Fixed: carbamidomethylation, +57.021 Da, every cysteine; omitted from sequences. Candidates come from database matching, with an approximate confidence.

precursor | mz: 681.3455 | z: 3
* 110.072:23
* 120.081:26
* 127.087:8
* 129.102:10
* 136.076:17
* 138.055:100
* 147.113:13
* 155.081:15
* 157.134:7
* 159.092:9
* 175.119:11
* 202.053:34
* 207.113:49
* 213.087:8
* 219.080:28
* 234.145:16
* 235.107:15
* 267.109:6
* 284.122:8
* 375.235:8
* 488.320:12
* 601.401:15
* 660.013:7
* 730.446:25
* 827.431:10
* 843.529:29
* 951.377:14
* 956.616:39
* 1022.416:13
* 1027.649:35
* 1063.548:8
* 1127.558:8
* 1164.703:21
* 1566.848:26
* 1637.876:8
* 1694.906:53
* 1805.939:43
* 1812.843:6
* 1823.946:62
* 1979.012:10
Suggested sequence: AM[Oxidation]EGAGTDEHALIEILVTR (99%)
Mods: oxidation on M2; Monoisotopic mass: 2041.0150 Da; Precursor mass error: -0.2 ppm; Matched intensity: 59%; Observed mass: 2041.015 Da
Ions assigned: 175.119 [y1], 375.235 [y3], 488.320 [y4], 601.401 [y5], 730.446 [y6], 843.529 [y7], 956.616 [y8], 1027.649 [y9], 1164.703 [y10], 1566.848 [y14], 1637.876 [y15], 1694.906 [y16], 1823.946 [y17], 219.080 [b2], 1805.939 [y17-H2O], 155.081 [b2-CH4SO], 284.122 [b3-CH4SO], 951.377 [b10-CH4SO], 1022.416 [b11-CH4SO], 660.013 [precursor-CH4SO^3], 267.109 [internal-EH], 110.072 [Imm-H]

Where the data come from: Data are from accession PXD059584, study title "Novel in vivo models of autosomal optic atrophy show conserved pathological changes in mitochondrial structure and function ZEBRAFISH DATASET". Species sampled: Danio rerio. Sample details: material: larval heads. Enzyme: trypsin. What were the spectra measured on? Q Exactive. The peak lists were processed by MaxQuant, which moves fragments of known charge to their 1+ m/z.